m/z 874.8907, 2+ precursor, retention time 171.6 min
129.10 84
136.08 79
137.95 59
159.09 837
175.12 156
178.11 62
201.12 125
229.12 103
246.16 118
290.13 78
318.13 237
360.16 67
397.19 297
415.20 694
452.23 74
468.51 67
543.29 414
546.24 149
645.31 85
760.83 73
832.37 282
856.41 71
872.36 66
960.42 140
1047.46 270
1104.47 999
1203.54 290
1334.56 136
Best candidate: EVWMVGSQC(cam)EPAEAR
Match confidence: 99%
Modified residues: carbamidomethylation on C9 | Formula: C73H113N21O25S2 | Mass error: +0.6 ppm | Explained intensity: 90% | Bond coverage: 10 of 14 | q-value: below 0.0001 | Protein match: glutamyl aminopeptidase (TRIADDRAFT_63839, B3RUZ0) | Protein positions: 236-250
Peak identities: {"imm(W)": 159.09, "y1": 175.12, "a2": 201.12, "b2": 229.12, "y2": 246.16, "WM-28 internal": 290.13, "WM internal": 318.13, "b3-18": 397.19, "b3": 415.20, "y5": 543.29, "b4": 546.24, "b5": 645.31, "y13^2+": 760.83, "y7": 832.37, "y8": 960.42, "y9": 1047.46, "y10": 1104.47, "y11": 1203.54, "y12": 1334.56}

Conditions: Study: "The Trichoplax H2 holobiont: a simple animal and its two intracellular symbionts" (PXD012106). The sample was prepared from Trichoplax sp. H2. Conditions of this sample: material: whole animals. Proteins were proteolysed with trypsin. Acquisition: HCD on Q Exactive.